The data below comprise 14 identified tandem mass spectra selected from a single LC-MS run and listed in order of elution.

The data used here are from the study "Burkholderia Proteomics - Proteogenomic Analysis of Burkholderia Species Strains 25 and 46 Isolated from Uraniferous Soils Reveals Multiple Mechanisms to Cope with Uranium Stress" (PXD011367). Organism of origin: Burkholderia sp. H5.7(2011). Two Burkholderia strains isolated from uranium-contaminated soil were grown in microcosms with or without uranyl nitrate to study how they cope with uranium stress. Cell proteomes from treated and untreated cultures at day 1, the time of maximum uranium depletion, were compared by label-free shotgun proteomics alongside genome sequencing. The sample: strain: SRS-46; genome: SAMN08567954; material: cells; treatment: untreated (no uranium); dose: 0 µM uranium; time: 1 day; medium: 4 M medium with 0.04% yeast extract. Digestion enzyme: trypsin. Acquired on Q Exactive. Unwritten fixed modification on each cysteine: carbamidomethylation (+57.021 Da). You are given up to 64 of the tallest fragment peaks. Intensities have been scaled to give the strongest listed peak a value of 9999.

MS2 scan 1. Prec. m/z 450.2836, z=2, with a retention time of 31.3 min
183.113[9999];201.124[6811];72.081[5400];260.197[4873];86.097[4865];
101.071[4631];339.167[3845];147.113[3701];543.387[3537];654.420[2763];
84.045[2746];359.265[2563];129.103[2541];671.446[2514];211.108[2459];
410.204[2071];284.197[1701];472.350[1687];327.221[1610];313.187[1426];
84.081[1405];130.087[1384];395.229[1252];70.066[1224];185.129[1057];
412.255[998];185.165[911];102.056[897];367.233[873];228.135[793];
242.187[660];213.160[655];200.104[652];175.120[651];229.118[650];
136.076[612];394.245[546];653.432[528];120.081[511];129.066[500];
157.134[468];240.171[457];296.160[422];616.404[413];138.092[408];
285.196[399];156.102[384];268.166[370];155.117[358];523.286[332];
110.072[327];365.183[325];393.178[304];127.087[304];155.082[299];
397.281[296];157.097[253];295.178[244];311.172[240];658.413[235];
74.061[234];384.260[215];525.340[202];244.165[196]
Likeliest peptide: EVQALVLK (prob. 99%)
Molecular formula: C41H74N10O12
Theoretical neutral mass: 898.5488 Da
Explained intensity: 74%
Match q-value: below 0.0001
Measured neutral mass: 898.553 Da
Residues the ladder does not order: E1-V2
Ions assigned:
72.081	imm. V
84.045	imm. E-H2O
84.081	imm. K-NH3
86.097	imm. L/I
101.071	imm. Q
102.056	a1
129.103	y1-H2O
130.087	y1-NH3
147.113	y1
157.134	AL-CO internal
185.129	AL internal
185.165	LV-CO internal
200.104	QA internal
201.124	a2
211.108	b2-H2O
213.160	LV internal
228.135	VQ internal
229.118	b2
242.187	y2-H2O
260.197	y2
284.197	ALV internal
313.187	QAL internal
339.167	b3-H2O
359.265	y3
397.281	ALVL internal
410.204	b4-H2O
412.255	VQAL internal
472.350	y4
523.286	b5-H2O
543.387	y5
654.420	y6-NH3
671.446	y6

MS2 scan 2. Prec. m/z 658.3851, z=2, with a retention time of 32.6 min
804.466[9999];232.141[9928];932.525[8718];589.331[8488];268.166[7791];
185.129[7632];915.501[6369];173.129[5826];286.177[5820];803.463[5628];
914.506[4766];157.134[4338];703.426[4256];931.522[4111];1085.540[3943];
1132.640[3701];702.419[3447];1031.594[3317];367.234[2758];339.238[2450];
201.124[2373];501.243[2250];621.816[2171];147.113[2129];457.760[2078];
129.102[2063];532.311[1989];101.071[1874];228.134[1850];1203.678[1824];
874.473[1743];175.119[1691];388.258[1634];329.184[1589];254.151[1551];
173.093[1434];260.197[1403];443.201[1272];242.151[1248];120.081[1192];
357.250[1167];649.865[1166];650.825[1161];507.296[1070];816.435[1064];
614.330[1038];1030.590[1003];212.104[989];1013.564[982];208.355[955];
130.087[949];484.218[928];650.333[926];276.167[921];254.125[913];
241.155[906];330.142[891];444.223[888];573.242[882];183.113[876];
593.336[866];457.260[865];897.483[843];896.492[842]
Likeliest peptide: IATVQTLGGSGALK (prob. 99%)
Molecular formula: C57H102N16O19
Theoretical neutral mass: 1314.7507 Da
Explained intensity: 41%
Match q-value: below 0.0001
Measured neutral mass: 1314.756 Da
Residues the ladder does not order: I1-A2, G9-S10, G11-A12
Ions assigned:
101.071	imm. Q
129.102	y1-H2O
130.087	y1-NH3
147.113	y1
157.134	a2
185.129	b2
228.134	LGG internal
242.151	GAL internal
260.197	y2
268.166	b3-H2O
286.177	b3
329.184	TVQ internal
367.234	b4-H2O
388.258	y4
457.260	y10-H2O++
532.311	y6
589.331	y7
649.865	parent-NH3++
702.419	y8
803.463	y9
931.522	y10
1013.564	y11-NH3
1030.590	y11

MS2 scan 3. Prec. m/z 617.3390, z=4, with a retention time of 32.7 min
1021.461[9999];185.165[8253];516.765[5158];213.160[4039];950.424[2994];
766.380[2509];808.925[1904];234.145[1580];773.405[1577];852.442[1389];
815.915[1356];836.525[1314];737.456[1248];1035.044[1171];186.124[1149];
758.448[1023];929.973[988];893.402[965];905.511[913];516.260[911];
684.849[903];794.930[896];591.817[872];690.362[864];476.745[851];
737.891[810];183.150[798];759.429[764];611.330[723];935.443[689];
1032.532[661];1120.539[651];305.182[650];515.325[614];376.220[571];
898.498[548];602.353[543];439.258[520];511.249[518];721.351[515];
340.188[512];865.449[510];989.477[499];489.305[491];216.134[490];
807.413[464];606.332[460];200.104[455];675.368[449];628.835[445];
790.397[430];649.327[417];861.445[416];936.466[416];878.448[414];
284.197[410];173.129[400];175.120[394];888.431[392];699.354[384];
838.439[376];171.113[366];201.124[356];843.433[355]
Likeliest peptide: VLGKPIEVVYADHQNKADIAASK (prob. 99%)
Molecular formula: C110H180N30O34
Theoretical neutral mass: 2465.3278 Da
Explained intensity: 40%
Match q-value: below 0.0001
Measured neutral mass: 2465.327 Da
Residues the ladder does not order: V1-L2, G3-K4, P5-I6, H13-K16, A17-D18, S22-K23
Ions assigned:
185.165	a2
213.160	b2
216.134	y2-H2O
234.145	y2
305.182	y3
340.188	PIE internal
376.220	y4
439.258	PIEV internal
489.305	y5
591.817	y11++
649.327	y12++
675.368	y7
684.849	y13++
690.362	y19+++
737.456	b7
766.380	y14++
815.915	y15++
836.525	b8
865.449	y16++
929.973	y17++
1035.044	y19++

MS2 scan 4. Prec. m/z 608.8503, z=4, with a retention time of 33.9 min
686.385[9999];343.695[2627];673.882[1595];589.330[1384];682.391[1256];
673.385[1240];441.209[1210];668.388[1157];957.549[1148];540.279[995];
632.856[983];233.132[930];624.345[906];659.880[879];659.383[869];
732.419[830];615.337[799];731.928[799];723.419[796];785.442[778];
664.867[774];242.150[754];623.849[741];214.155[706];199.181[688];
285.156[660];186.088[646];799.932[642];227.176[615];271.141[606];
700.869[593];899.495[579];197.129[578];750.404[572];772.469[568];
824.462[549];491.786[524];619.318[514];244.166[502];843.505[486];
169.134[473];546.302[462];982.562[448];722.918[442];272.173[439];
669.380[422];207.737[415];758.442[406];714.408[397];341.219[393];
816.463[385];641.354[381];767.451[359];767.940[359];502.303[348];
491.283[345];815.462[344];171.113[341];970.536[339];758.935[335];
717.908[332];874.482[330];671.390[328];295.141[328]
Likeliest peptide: QLVSHKSITVNGVVANVPSQQVK (prob. 90%)
Molecular formula: C106H182N32O33
Theoretical neutral mass: 2431.3547 Da
Explained intensity: 63%
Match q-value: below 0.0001
Measured neutral mass: 2431.372 Da
Residues the ladder does not order: Q1-L2, S4-G12, Q20-K23
Ions assigned:
169.134	VP-CO internal
171.113	VA internal
186.088	AN internal
197.129	VP internal
214.155	a2
242.150	b2
271.141	VNG internal
285.156	VAN internal
341.219	b3
343.695	y6++
441.209	PSQQ internal
502.303	y4
540.279	PSQQV internal
589.330	y5
623.849	b12-H2O++
624.345	b12-NH3++
632.856	b12++
673.385	b13-H2O++
673.882	b13-NH3++
682.391	b13++
686.385	y6
722.918	b14-H2O++
723.419	b14-NH3++
731.928	b14++
758.442	b15-H2O++
758.935	b15-NH3++
767.451	b15++
815.462	b16-H2O++
824.462	b16++
899.495	y8
970.536	y9

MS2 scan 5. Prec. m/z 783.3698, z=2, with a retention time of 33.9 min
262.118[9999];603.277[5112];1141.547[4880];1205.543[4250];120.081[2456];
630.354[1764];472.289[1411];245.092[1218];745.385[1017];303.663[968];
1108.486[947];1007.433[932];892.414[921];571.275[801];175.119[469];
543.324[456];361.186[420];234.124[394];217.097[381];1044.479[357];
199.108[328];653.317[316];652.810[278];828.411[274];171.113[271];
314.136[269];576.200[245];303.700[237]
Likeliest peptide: FNVPTDM(+15.99)GSEPTVR (prob. 99%)
Molecular formula: C66H104N18O24S
Theoretical neutral mass: 1564.7192 Da
Explained intensity: 89%
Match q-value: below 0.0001
Source protein: Alpha-2-macroglobulin (DF015_09720, A0AB74DA37)
Protein positions: 656-669
Measured neutral mass: 1564.725 Da
Residues the ladder does not order: F1-N2, G8-E10, P11-V13
Ions assigned:
120.081	imm. F
171.113	PT-CO internal
175.119	y1
199.108	PT internal
234.124	a2
245.092	b2-NH3
262.118	b2
314.136	PTD internal
361.186	b3
472.289	y4
571.275	y11-CH4SO++
603.277	y11++
652.810	y12++
653.317	y12++ M+1
745.385	y7
892.414	y8
1007.433	y9
1108.486	y10
1141.547	y11-CH4SO
1205.543	y11

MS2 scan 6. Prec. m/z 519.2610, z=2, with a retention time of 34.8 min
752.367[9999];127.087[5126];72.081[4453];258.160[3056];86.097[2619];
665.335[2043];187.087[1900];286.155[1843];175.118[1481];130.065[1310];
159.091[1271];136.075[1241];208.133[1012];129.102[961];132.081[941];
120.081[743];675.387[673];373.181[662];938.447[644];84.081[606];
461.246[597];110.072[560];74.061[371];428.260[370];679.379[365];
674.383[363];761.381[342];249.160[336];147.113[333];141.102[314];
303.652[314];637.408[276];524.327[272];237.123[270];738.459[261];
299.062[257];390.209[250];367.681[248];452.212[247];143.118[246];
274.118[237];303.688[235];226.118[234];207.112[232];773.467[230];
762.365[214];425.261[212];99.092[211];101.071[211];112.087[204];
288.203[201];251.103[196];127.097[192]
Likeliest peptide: VWSFGATNR (prob. 99%)
Molecular formula: C47H68N14O13
Theoretical neutral mass: 1036.5090 Da
Explained intensity: 53%
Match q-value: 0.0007
Source protein: Leucine--tRNA ligase (leuS, A0ABN5CYG0)
Protein positions: 678-686
Measured neutral mass: 1036.507 Da
Residues the ladder does not order: F4-G5, T7-N8
Ions assigned:
72.081	imm. V
74.061	imm. T
112.087	imm. R-NH3
120.081	imm. F
159.091	imm. W
175.118	y1
258.160	a2
274.118	WS internal
286.155	b2
367.681	y7-H2O++
390.209	y3
461.246	y4
665.335	y6
752.367	y7
938.447	y8

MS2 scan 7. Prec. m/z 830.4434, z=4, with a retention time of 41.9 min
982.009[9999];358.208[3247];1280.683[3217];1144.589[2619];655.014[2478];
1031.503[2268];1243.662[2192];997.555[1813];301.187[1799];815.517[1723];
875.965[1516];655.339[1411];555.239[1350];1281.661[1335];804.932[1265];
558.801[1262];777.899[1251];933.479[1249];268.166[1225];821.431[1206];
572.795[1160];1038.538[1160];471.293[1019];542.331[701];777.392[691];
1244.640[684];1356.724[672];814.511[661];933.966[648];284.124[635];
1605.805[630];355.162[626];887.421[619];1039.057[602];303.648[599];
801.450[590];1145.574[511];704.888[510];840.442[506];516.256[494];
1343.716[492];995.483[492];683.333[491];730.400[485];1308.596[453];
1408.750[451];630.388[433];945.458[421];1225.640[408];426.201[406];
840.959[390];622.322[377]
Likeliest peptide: LDQETKTASGIVIPDAAAEKPDQGEVLAIGPGK (prob. 90%)
Molecular formula: C144H240N38O51
Theoretical neutral mass: 3317.7355 Da
Explained intensity: 69%
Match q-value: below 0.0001
Source protein: Co-chaperonin GroES (groES, Q9ZFE1)
Protein positions: 15-47
Measured neutral mass: 3317.744 Da
Residues the ladder does not order: L1-G10, A18-E19, P21-L27, P31-K33
Ions assigned:
268.166	IGP internal
284.124	PDA internal
301.187	y3
355.162	PDAA internal
358.208	y4
426.201	PDAAA internal
471.293	y5
516.256	b10++
542.331	y6
555.239	PDAAAE internal
572.795	b11++
622.322	b12++
655.014	y20+++
704.888	y14++
804.932	y16++
840.442	y17++
875.965	y18++
933.479	y19++
982.009	y20++
1031.503	b10
1038.538	y21++
1144.589	b11
1225.640	b12-H2O
1243.662	b12
1280.683	y13
1356.724	b13
1408.750	y29-NH3++

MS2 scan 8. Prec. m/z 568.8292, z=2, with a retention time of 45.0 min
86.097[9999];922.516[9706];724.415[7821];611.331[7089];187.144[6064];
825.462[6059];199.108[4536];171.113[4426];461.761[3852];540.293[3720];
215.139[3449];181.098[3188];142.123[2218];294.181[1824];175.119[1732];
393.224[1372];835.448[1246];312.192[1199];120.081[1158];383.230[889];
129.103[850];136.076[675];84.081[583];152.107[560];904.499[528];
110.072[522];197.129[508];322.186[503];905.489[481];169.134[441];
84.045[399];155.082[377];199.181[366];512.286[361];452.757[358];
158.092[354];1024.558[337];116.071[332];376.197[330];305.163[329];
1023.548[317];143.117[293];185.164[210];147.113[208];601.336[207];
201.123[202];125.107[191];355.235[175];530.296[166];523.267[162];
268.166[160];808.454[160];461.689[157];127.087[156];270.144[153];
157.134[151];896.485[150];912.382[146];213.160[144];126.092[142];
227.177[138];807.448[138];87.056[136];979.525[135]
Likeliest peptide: ITPTLAFAFR (prob. 99%)
Molecular formula: C55H85N13O13
Theoretical neutral mass: 1135.6390 Da
Explained intensity: 87%
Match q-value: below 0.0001
Measured neutral mass: 1135.644 Da
Residues the ladder does not order: none
Ions assigned:
86.097	imm. L/I
120.081	imm. F
158.092	y1-NH3
171.113	TP-CO internal
175.119	y1
181.098	TP-H2O internal
187.144	a2
197.129	b2-H2O
199.108	TP internal
215.139	b2
294.181	b3-H2O
305.163	y2-NH3
312.192	b3
322.186	y2
376.197	y3-NH3
383.230	PTLA internal
393.224	y3
452.757	y8-H2O++
461.761	y8++
512.286	y9++
523.267	y4-NH3
530.296	PTLAF internal
540.293	y4
601.336	PTLAFA internal
611.331	y5
724.415	y6
807.448	y7-H2O
825.462	y7
904.499	y8-H2O
905.489	y8-NH3
922.516	y8

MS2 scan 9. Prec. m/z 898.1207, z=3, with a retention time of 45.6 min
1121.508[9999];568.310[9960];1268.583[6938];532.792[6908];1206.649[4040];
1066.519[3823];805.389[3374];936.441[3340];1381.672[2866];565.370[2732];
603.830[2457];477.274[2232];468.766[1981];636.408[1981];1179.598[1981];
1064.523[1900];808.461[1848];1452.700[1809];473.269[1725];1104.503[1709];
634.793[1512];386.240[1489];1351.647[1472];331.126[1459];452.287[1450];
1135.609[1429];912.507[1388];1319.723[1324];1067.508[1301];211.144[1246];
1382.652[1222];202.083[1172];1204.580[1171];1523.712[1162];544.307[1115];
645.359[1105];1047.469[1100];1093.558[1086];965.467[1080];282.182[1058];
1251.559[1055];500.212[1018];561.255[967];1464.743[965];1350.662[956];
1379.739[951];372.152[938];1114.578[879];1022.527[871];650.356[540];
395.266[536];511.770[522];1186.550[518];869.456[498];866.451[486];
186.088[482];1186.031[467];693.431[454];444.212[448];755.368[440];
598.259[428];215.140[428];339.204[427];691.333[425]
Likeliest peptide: IPLAGIAGDQQAALFGQMCTQSGMVK (prob. 85%); alternatively PILAGIAGDQQAALFGQMCTQSGMVK (prob. 5%)
Two adjacent residues could be the other way round.
Molecular formula: C115H190N32O36S3
Theoretical neutral mass: 2691.3183 Da
Explained intensity: 15%
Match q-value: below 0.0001
Source protein: Glycerol kinase (glpK, A0A106IA74)
Protein positions: 236-261
Measured neutral mass: 2691.340 Da
Residues the ladder does not order: I1-P2, L3-A4, Q10-A12, F15-K26
Ions assigned under the best match:
211.144	b2
395.266	b4
452.287	b5
565.370	b6
636.408	b7
693.431	b8
808.461	b9
1135.609	b12
1206.649	b13
1319.723	b14

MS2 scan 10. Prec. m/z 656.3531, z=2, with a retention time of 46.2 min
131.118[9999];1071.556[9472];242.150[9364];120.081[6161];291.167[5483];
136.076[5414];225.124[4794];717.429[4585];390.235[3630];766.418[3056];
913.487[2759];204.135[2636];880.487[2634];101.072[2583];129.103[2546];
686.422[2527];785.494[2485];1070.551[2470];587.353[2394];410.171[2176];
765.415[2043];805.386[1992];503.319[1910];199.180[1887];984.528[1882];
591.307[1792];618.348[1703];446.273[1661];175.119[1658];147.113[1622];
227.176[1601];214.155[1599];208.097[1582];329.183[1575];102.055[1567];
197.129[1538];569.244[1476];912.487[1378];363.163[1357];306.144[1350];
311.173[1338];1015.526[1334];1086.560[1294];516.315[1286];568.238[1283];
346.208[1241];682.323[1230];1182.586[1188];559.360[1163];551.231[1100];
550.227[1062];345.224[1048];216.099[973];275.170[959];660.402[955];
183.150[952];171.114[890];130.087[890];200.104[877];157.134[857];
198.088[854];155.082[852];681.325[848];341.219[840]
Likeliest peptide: LQSAFFDIVSGK (prob. 99%)
Molecular formula: C61H94N14O18
Theoretical neutral mass: 1310.6871 Da
Explained intensity: 39%
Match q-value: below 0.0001
Measured neutral mass: 1310.692 Da
Residues the ladder does not order: L1-Q2
Ions assigned:
101.072	imm. Q
120.081	imm. F
129.103	y1-H2O
130.087	y1-NH3
147.113	y1
204.135	y2
214.155	a2
225.124	b2-NH3
242.150	b2
291.167	y3
306.144	SAF internal
311.173	b3-H2O
329.183	b3
390.235	y4
410.171	FFD internal
503.319	y5
618.348	y6
765.415	y7
912.487	y8
1070.551	y10

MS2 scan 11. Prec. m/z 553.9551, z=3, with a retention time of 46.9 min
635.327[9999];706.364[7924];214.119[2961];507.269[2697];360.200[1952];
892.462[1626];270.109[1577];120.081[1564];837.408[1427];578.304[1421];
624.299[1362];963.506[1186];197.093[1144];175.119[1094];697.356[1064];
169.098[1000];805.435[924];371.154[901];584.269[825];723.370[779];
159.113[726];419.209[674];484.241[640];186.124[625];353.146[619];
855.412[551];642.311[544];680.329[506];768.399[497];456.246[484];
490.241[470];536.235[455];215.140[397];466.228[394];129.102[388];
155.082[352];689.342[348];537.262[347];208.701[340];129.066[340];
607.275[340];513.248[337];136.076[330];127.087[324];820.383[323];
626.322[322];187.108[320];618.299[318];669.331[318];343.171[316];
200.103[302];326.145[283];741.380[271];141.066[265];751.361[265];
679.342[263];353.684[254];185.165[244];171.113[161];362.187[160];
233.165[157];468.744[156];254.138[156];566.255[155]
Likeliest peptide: VNPGDTLAGIAGAYGQR (prob. 90%)
Molecular formula: C71H114N22O24
Theoretical neutral mass: 1658.8376 Da
Explained intensity: 31%
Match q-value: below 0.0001
Source protein: LysM domain protein (VL15_31005, A0A0J5WIV9)
Protein positions: 62-78
Measured neutral mass: 1658.843 Da
Residues the ladder does not order: V1-N2, P3-T6, G9-Y14, G15-Q16
Ions assigned:
136.076	imm. Y
175.119	y1
186.124	a2
197.093	b2-NH3
200.103	AGA internal
214.119	b2
270.109	PGD internal
343.171	y3-NH3
360.200	y3
371.154	PGDT internal
484.241	PGDTL internal
566.255	b6-H2O
584.269	b6
679.342	b7-H2O
680.329	b7-NH3
697.356	b7
751.361	b8-NH3
768.399	b8
892.462	y9
963.506	y10

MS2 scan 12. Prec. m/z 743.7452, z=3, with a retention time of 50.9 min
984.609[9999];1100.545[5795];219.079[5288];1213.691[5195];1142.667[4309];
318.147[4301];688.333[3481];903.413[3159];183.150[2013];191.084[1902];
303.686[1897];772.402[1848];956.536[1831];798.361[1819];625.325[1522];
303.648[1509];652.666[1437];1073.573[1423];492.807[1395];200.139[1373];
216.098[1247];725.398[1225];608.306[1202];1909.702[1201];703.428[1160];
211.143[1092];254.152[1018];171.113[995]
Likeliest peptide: M(+15.99)AVGEAITNIASAPIASLDKLK (prob. 90%)
Molecular formula: C97H169N25O32S
Theoretical neutral mass: 2228.2086 Da
Explained intensity: 67%
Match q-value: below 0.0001
Measured neutral mass: 2228.214 Da
Residues the ladder does not order: M1-A2, G4-I7, T8-N9, S12-A13, P14-A16, S17-K22
Ions assigned:
171.113	AV internal
183.150	PI-CO internal
191.084	a2
211.143	PI internal
216.098	TN internal
219.079	b2
318.147	b3
492.807	y9++
688.333	b7
703.428	y6
903.413	b9
956.536	y19++
984.609	y9
1142.667	y11
1213.691	y12

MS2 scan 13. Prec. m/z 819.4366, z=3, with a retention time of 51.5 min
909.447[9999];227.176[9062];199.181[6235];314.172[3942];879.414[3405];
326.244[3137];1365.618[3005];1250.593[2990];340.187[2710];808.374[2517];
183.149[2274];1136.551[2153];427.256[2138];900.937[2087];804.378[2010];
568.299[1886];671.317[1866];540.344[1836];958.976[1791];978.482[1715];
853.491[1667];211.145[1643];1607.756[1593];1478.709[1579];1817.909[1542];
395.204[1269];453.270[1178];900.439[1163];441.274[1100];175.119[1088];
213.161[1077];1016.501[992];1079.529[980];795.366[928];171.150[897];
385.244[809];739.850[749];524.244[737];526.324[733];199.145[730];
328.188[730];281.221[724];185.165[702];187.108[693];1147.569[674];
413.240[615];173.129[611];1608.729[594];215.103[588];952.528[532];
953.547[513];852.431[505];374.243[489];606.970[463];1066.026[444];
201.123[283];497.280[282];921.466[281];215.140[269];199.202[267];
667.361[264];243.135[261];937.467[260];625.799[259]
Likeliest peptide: ILVVDVPIELDNGTVAHFEGYR (prob. 99%)
Molecular formula: C112H174N28O34
Theoretical neutral mass: 2455.2747 Da
Explained intensity: 88%
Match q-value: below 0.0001
Measured neutral mass: 2455.288 Da
Residues the ladder does not order: P7-I8, G20-Y21
Ions assigned:
171.150	VV-CO internal
173.129	TV-CO internal
175.119	y1
183.149	PI-CO internal
185.165	LV-CO internal
187.108	VD-CO internal
199.145	VV internal
199.181	a2
201.123	TV internal
211.145	PI internal
213.161	LV internal
215.103	VD internal
215.140	IE-CO internal
227.176	b2
243.135	IE internal
314.172	VVD internal
326.244	b3
340.187	PIE internal
395.204	y3
413.240	VVDV internal
427.256	LVVD internal
453.270	PIEL internal
524.244	y4
540.344	b5
568.299	PIELD internal
625.799	y11++
671.317	y5
739.850	y13++
795.366	y14-H2O++
804.378	y14++
808.374	y6
879.414	y7
900.439	y16-H2O++
900.937	y16-NH3++
909.447	y16++
958.976	y17++
978.482	y8
1016.501	y18++
1066.026	y19++
1079.529	y9
1136.551	y10
1250.593	y11
1365.618	y12
1478.709	y13
1607.756	y14

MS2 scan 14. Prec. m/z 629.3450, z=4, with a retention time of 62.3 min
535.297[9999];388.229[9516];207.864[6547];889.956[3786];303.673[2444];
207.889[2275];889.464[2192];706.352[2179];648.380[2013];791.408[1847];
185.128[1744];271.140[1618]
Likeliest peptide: IAGVNIPNHQHTEIGLTAIFGVGR (prob. 90%)
Molecular formula: C112H180N34O32
Theoretical neutral mass: 2513.3503 Da
Explained intensity: 76%
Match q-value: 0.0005
Source protein: Small ribosomal subunit protein uS13 (rpsM, A0A0J5ZC00)
Protein positions: 4-27
Measured neutral mass: 2513.351 Da
Residues the ladder does not order: I1-A2, G3-E13, I14-G15, L16-A18, G21-R24
Ions assigned:
185.128	b2
271.140	GVN internal
388.229	y4
535.297	y5
648.380	y6
706.352	b13++
791.408	b15++
889.464	b17-H2O++
889.956	b17-NH3++